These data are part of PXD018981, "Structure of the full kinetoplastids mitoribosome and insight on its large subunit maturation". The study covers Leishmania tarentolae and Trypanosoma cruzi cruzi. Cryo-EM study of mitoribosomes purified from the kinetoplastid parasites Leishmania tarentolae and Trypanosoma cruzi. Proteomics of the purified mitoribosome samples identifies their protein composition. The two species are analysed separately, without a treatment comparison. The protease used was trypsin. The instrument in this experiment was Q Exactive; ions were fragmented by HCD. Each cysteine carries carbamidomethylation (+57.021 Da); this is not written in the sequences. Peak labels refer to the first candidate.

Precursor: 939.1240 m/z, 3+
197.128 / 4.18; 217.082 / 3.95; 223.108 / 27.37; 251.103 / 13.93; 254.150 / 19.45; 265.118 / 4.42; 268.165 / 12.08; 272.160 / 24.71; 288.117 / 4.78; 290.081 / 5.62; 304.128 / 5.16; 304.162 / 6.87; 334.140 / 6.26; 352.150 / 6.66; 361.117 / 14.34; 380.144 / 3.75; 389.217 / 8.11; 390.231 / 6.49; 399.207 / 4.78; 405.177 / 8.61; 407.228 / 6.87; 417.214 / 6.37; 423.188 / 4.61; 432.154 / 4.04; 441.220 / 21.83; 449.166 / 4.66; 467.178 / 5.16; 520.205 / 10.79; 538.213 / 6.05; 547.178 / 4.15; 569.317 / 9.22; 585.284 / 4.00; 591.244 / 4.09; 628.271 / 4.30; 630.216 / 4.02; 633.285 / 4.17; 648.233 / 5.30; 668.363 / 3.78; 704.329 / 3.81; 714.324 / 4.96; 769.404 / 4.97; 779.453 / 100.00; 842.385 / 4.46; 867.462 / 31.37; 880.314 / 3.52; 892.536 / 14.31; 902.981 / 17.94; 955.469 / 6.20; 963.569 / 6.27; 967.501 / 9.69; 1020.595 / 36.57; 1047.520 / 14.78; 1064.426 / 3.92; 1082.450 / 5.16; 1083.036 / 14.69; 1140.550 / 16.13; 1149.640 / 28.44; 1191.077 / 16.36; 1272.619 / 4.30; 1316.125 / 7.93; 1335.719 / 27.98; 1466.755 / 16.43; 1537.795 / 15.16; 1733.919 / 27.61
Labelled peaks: {"y2 +ER": 304.162, "y3 +H": 441.220, "y4 +K": 569.317, "y6 +PL": 779.453, "y6++": 390.231, "y7 +I": 892.536, "y8 +A": 963.569, "y9 +G": 1020.595, "y10 +E": 1149.640, "y11 +W": 1335.719, "y11++": 668.363, "y12 +M": 1466.755, "y13 +A": 1537.795, "y13++": 769.404, "y15 +PV": 1733.919, "y15++": 867.462, "y16++ +A": 902.981, "y17++ +E": 967.501, "y18++ +C": 1047.520, "y19++ +A": 1083.036, "y20++ +D": 1140.550, "y21++ +T": 1191.077, "y23++ +SY": 1316.125, "b3 +IAS": 272.160, "b10": 1082.450, "b3-H2O": 254.150, "b4-H2O": 417.214, "b6-H2O": 633.285, "b7-H2O": 704.329, "internal PV": 197.128, "internal TD": 217.082, "internal SY-CO": 223.108, "internal SY": 251.103, "internal YT": 265.118, "internal APV": 268.165, "internal TDA": 288.117, "internal CE": 290.081, "internal SYT-H2O": 334.140, "internal SYT": 352.150, "internal ACE": 361.117, "internal YTD": 380.144, "internal PVAM": 399.207, "internal ASYT": 423.188, "internal ACEA": 432.154, "internal SYTD": 467.178, "internal PVAMW": 585.284, "internal PVAMWE": 714.324}
Rank 1: IASYTDACEAPVAMWEGAIPLKHER
Certainty: secure
Formula: C124H191N33O38S2
Calculated mass: 2814.3469 Da
Precursor mass error: +1.2 ppm
Cleavages seen: 20 of 24
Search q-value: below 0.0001
From protein: Small ribosomal subunit protein mS29 (LtaPh_1200400, A0A640KGW8)
Protein positions: 21-45
Order taken from the database: I1-A2, P11-V12, P20-L21, E24-R25